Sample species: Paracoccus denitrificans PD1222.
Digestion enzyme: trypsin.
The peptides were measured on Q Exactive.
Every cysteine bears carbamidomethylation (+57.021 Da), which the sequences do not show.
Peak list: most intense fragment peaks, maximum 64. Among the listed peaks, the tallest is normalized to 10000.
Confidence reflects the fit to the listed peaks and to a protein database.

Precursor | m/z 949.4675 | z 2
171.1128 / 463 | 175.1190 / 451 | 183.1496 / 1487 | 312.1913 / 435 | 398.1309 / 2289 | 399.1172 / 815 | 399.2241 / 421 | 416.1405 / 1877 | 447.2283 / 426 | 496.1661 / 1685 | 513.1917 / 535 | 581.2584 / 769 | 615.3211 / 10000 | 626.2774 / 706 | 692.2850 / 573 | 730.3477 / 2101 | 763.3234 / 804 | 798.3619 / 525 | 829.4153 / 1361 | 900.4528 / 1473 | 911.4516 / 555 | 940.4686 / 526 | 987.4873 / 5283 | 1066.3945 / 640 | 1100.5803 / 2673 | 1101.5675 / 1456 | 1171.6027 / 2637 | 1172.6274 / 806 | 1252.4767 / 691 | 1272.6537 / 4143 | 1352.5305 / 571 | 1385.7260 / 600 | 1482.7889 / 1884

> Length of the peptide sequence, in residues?
20 amino acid residues.

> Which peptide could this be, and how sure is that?
QGDDPITALSAVDPAGSAGR
Match confidence: 0.99
Competing matches: n/a

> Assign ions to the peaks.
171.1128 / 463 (int AV) | 175.1190 / 451 (y1) | 183.1496 / 1487 (?) | 312.1913 / 435 (int PIT) | 398.1309 / 2289 (b4-H2O) | 399.1172 / 815 (b4-NH3) | 399.2241 / 421 (?) | 416.1405 / 1877 (b4) | 447.2283 / 426 (y5) | 496.1661 / 1685 (b5-NH3) | 513.1917 / 535 (b5) | 581.2584 / 769 (?) | 615.3211 / 10000 (y7) | 626.2774 / 706 (b6) | 692.2850 / 573 (?) | 730.3477 / 2101 (y8) | 763.3234 / 804 (?) | 798.3619 / 525 (b8) | 829.4153 / 1361 (y9) | 900.4528 / 1473 (y10) | 911.4516 / 555 (b9) | 940.4686 / 526 (p-H2O 2+) | 987.4873 / 5283 (y11) | 1066.3945 / 640 (?) | 1100.5803 / 2673 (?) | 1101.5675 / 1456 (?) | 1171.6027 / 2637 (y13) | 1172.6274 / 806 (?) | 1252.4767 / 691 (?) | 1272.6537 / 4143 (y14) | 1352.5305 / 571 (?) | 1385.7260 / 600 (y15) | 1482.7889 / 1884 (y16)

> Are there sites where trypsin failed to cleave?
Missed sites: 0.